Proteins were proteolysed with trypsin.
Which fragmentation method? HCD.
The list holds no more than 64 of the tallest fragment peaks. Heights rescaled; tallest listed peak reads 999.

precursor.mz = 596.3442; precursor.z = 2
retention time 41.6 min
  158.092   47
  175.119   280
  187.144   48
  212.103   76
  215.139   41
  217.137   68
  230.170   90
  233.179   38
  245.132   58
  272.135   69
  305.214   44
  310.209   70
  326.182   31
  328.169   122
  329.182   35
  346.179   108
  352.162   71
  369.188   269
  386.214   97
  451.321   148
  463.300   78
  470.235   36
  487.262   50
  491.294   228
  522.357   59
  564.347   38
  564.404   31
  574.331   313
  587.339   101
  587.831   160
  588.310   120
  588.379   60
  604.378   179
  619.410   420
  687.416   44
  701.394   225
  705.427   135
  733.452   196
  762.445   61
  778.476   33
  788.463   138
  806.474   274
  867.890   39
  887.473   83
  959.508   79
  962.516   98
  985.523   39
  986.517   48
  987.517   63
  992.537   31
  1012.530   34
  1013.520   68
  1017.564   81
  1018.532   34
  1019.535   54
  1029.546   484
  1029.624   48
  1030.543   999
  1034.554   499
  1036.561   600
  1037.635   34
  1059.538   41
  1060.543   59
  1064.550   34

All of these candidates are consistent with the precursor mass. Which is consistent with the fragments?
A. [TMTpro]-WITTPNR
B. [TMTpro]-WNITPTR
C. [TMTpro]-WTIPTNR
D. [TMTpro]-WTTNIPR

[TMTpro]-WITTPNR, labeled A. The b and y ion matches total 10 for A, 4 for B, 6 for C and 4 for D.

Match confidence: very high
Peak labels:
158.092: y1-17
175.119: y1
272.135: y2-17
305.214: cleaved tag
369.188: y3-17
386.214: y3
463.300: a1
470.235: y4-17
487.262: y4
491.294: b1
587.339: precursor-18^2
587.831: precursor-17^2
588.310: y5
604.378: b2
687.416: b3-18
701.394: y6
705.427: b3
778.476: a4
788.463: b4-18
806.474: b4
1017.564: b6